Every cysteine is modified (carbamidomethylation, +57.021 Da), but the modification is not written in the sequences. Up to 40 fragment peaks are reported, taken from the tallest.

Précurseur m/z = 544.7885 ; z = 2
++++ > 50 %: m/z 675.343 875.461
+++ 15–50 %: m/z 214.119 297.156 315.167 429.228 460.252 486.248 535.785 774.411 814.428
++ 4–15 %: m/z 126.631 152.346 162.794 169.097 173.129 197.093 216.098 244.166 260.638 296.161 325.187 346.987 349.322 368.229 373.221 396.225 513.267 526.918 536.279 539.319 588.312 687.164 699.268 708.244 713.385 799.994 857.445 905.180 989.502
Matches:
  VNTVSQSPTR (confidence 0.99)
Mass error: +0.2 ppm; Cleavages seen: 7 of 9; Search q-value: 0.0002; Taxon: Dehalococcoides mccartyi; Precursor neutral mass: 1087.562 Da
What each peak is: 197.093 b2-17 | 214.119 b2 | 216.098 NT internal | 297.156 b3-18 | 315.167 b3 | 373.221 y3 | 396.225 b4-18 | 429.228 y8-18^2+ | 460.252 y4 | 486.248 y9-18^2+ | 535.785 prec-18^2+ | 536.279 prec-17^2+ | 588.312 y5 | 675.343 y6 | 774.411 y7 | 857.445 y8-18 | 875.461 y8 | 989.502 y9

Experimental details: The sample was obtained from Dehalococcoides mccartyi CBDB1. The study examines how the proteome and the lysine acetylome of the organohalide-respiring bacterium Dehalococcoides mccartyi strain CBDB1 change across growth phases when it grows on 1,2,3-trichlorobenzene. Triplicate cultures were harvested in exponential and stationary phase. A second experiment also covered the inoculum and a control culture without electron acceptor, alongside transcript quantification of reductive dehalogenase genes. Proteolysis was carried out with trypsin.